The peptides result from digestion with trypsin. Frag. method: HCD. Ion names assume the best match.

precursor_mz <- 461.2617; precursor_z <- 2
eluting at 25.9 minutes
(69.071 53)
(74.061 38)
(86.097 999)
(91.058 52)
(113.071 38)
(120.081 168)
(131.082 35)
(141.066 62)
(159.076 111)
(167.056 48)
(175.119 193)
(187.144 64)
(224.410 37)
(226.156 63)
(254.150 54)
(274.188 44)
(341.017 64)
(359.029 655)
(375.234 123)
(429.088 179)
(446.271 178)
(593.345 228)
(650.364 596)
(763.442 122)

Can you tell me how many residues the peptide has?
A total of 9 residues.

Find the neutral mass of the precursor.
Multiplying (m/z − 1.00728) by 2 gives a neutral mass of 920.509 Da.

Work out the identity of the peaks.
74.061 = immonium T; 86.097 = immonium L/I; 120.081 = immonium F; 131.082 = a2; 141.066 = b2-H2O; 159.076 = b2; 175.119 = y1; 254.150 = b3-H2O; 274.188 = y2; 375.234 = y3; 446.271 = y4; 593.345 = y5; 650.364 = y6; 763.442 = y7

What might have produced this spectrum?
GTIGFATVR (confidence 0.99)

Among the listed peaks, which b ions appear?
b2.

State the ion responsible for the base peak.
At m/z 86.097: immonium L/I, corresponding to the immonium ion of leucine or isoleucine.